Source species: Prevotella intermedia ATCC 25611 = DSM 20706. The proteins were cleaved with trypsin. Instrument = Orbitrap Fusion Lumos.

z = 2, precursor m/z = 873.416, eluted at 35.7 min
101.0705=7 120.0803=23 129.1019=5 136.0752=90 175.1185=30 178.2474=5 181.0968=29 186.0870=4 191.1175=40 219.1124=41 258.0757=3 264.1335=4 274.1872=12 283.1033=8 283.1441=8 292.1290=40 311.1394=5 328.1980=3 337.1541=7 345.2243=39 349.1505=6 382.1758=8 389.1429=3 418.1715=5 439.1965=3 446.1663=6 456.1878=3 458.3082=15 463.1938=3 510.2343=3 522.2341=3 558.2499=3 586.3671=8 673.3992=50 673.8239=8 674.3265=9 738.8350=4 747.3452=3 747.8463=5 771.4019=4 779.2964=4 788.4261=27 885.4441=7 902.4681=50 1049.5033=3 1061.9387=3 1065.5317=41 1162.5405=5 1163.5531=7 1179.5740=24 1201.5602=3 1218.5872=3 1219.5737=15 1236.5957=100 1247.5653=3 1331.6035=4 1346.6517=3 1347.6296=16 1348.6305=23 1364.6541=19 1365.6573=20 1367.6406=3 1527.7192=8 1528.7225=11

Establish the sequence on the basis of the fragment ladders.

Precursor (2+) at m/z 873.416: neutral mass 1744.817 Da.

y series (read from the C-terminus; start 19.018, water plus a proton):
y1 175.1185: +156.1007 = R
y2 274.1872: +99.0687 = V
y3 345.2243: +71.0371 = A
y4 458.3082: +113.0839 = L/I
y5 586.3671: +128.0589 = Q
y6 673.3992: +87.0321 = S
y7 788.4261: +115.0269 = D
y8 902.4681: +114.0420 = N
y9 1065.5317: +163.0636 = Y
y10 1179.5740: +114.0423 = N
y11 1236.5957: +57.0217 = G
y12 1364.6541: +128.0584 = Q
y13 1527.7192: +163.0651 = Y
Interval from the last y ion to the full peptide (MH+): 218.11 = a gap consistent with A + F

Stepping through the b ions from the N-terminus, beginning from a proton (1.007):
b2 219.1124: +218.1051 = a gap consistent with A + F
b3 382.1758: +163.0634 = Y
b4 510.2343: +128.0585 = Q

Reading, N- to C-terminus: [gap 218.1051]YQGNYNDSQLAVR (unresolved stretches are given as masses). L = Leu or Ile.

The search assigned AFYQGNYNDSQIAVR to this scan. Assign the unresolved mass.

The gap of 218.1051 is AF, calculated 218.106.
Calculated mass 1744.817 Da; observed 1744.817 Da.

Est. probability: 99%
Peak annotations: 101.0705: immonium Q; 120.0803: immonium F; 136.0752: immonium Y; 175.1185: y1; 186.0870: QG internal; 191.1175: a2; 219.1124: b2; 264.1335: YQ-CO internal; 274.1872: y2; 283.1441: FY-CO internal; 292.1290: YQ internal; 311.1394: FY internal; 328.1980: y3-NH3; 345.2243: y3; 349.1505: YQG internal; 382.1758: b3; 439.1965: FYQ internal; 458.3082: y4; 463.1938: YQGN internal; 510.2343: b4; 586.3671: y5; 673.3992: y6; 673.8239: y12-H2O++; 674.3265: y12-H2O++ iso1; 771.4019: y7-NH3; 788.4261: y7; 885.4441: y8-NH3; 902.4681: y8; 1065.5317: y9; 1162.5405: y10-NH3; 1163.5531: y10-NH3 iso1; 1179.5740: y10; 1218.5872: y11-H2O; 1219.5737: y11-NH3; 1236.5957: y11; 1346.6517: y12-H2O; 1347.6296: y12-NH3; 1348.6305: y12-NH3 iso1; 1364.6541: y12; 1365.6573: y12 iso1; 1527.7192: y13; 1528.7225: y13 iso1